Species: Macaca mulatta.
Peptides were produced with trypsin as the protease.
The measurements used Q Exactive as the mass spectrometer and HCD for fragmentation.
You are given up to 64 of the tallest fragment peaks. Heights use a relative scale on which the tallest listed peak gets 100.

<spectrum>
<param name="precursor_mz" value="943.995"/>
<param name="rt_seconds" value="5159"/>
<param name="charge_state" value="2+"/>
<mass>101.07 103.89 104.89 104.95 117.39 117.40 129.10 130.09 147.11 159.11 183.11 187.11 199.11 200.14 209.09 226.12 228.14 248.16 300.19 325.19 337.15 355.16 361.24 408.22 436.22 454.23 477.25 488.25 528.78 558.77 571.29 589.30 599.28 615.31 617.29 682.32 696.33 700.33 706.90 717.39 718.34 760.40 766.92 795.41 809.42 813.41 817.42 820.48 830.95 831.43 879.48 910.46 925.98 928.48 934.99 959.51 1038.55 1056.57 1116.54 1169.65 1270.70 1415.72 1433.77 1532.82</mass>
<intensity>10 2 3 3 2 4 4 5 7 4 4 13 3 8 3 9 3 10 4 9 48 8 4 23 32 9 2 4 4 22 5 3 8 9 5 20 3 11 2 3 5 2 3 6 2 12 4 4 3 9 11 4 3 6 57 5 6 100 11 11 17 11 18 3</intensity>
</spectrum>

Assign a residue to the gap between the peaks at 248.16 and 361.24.
The residue matching the gap of 113.08 is leucine or isoleucine (L/I), residue mass 113.08.

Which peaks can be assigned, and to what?
- 101.07: imm. Q
- 129.10: y1-H2O
- 130.09: y1-NH3
- 147.11: y1
- 199.11: a2
- 200.14: internal-QV-CO
- 209.09: b2-H2O
- 226.12: internal-PQ
- 228.14: internal-QV
- 248.16: y2
- 325.19: internal-PQV
- 337.15: b3-H2O
- 355.16: b3
- 361.24: y3
- 436.22: b4-H2O
- 454.23: b4
- 488.25: internal-PQVY
- 528.78: y9^2
- 599.28: b5-H2O
- 617.29: b5
- 696.33: internal-PPSREE
- 700.33: b6-H2O
- 717.39: y12^2
- 718.34: b6
- 766.92: y13^2
- 813.41: b7-H2O
- 830.95: y14^2
- 831.43: b7
- 879.48: y15^2
- 910.46: b8-H2O
- 928.48: b8
- 934.99: parent-H2O^2
- 959.51: y8
- 1038.55: y9-H2O
- 1056.57: y9
- 1169.65: y10
- 1270.70: y11
- 1433.77: y12
- 1532.82: y13

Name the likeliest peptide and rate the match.
EPQVYTLPPSREELTK (confidence 0.99)

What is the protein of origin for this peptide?
IGHG1*03 (IGHG1, A0AA48P936), residues 230 to 245; number of other genes with the same peptide: 2.

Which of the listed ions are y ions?
y1, y2, y3, y8, y9, y10, y11, y12, y13, y14 and y15.